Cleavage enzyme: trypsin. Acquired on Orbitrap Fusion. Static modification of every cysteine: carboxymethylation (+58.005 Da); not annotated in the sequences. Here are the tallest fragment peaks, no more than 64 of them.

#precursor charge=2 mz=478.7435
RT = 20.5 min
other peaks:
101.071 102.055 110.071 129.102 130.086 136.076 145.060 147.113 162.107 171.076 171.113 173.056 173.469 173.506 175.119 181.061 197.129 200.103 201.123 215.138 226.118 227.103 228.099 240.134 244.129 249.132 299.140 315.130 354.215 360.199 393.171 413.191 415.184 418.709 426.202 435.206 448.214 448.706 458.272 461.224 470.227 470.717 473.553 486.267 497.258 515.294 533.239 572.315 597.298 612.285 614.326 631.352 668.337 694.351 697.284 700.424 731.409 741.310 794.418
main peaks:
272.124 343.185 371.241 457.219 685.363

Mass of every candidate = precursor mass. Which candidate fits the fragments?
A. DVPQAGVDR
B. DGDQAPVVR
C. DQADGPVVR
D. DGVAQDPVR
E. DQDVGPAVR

(D)
The b and y ions that match come to 1 for A, 2 for B, 2 for C, 8 for D and 1 for E.

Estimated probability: 99%
Fragment matches:
175.119 → y(1)
371.241 → y(3)
486.267 → y(4)
614.326 → y(5)
685.363 → y(6)
343.185 → y(6)^2
173.056 → b(2)
272.124 → b(3)
354.215 → y(3)-NH3
597.298 → y(5)-NH3
668.337 → y(6)-NH3
145.060 → a(2)
244.129 → a(3)
470.227 → parent-NH3^2
171.113 → internal VA
197.129 → internal PV
200.103 → internal AQ
315.130 → internal AQD
101.071 → immonium Q